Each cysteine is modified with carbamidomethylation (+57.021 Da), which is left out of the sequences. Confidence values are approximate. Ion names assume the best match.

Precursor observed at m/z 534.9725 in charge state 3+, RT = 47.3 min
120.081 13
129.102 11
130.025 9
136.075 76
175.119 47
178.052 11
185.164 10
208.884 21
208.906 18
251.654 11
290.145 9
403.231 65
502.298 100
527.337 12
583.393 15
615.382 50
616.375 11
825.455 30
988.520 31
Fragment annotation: 136.075 = imm. Y, 175.119 = y1+, 251.654 = y4++, 290.145 = y2+, 403.231 = y3+, 502.298 = y4+, 527.337 = b4+, 615.382 = y5+, 825.455 = b8+, 988.520 = b9+
Possible sequences:
* KVWLPSGGYLVIDR | confident
Modified residues: none; Molecular formula: C76H119N19O19; Share of listed intensity explained: 78%; Cleavages seen: 7 of 13; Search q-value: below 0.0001; Protein match: Ribonuclease E (RAM_34405, A0A9R0UBS5); Residues: 636-649; Taxon: Amycolatopsis mediterranei; Order not shown by the fragments: K1-L4, P5-G8

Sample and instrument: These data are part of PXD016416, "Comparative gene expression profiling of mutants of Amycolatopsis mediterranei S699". Source species: Amycolatopsis mediterranei S699. Recorded for this sample: material: cells. The protease here was trypsin. Instrument = Q Exactive.